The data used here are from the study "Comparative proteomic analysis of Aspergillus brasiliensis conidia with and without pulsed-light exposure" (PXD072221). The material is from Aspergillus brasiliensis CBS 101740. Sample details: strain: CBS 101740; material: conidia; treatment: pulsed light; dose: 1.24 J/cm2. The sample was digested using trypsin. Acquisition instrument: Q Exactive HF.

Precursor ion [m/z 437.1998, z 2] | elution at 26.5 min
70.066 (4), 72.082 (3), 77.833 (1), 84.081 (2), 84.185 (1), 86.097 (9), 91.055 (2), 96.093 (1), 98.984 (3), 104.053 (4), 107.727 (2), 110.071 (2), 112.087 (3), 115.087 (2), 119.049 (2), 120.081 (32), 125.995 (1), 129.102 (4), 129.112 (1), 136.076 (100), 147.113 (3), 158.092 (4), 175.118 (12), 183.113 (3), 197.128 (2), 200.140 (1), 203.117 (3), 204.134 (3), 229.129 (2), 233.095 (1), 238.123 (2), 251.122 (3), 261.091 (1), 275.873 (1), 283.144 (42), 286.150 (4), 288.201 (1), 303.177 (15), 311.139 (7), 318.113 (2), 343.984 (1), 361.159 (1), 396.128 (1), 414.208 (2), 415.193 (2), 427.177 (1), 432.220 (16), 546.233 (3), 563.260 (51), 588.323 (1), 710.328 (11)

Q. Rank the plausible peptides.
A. YFMEGAR, probability 99%

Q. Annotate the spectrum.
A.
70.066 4 n/a
72.082 3 n/a
77.833 1 n/a
84.081 2 n/a
84.185 1 n/a
86.097 9 n/a
91.055 2 n/a
96.093 1 n/a
98.984 3 n/a
104.053 4 immonium M
107.727 2 n/a
110.071 2 n/a
112.087 3 immonium R-NH3
115.087 2 n/a
119.049 2 n/a
120.081 32 immonium F
125.995 1 n/a
129.102 4 n/a
129.112 1 immonium R
136.076 100 immonium Y
147.113 3 n/a
158.092 4 y1-NH3
175.118 12 y1
183.113 3 n/a
197.128 2 n/a
200.140 1 n/a
203.117 3 n/a
204.134 3 n/a
229.129 2 y2-NH3
233.095 1 int(ME-CO)
238.123 2 n/a
251.122 3 n/a
261.091 1 int(ME)
275.873 1 n/a
283.144 42 a2
286.150 4 y3-NH3
288.201 1 n/a
303.177 15 y3
311.139 7 b2
318.113 2 int(MEG)
343.984 1 n/a
361.159 1 n/a
396.128 1 n/a
414.208 2 y4-H2O
415.193 2 y4-NH3
427.177 1 n/a
432.220 16 y4
546.233 3 y5-NH3
563.260 51 y5
588.323 1 n/a
710.328 11 y6

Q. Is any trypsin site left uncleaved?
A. Zero missed sites.

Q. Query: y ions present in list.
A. y1, y3, y4, y5 and y6.

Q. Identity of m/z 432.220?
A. The ion at m/z 432.220 is y4, corresponding to the last 4 residues (EGAR), charge 1+.

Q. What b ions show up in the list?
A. b2.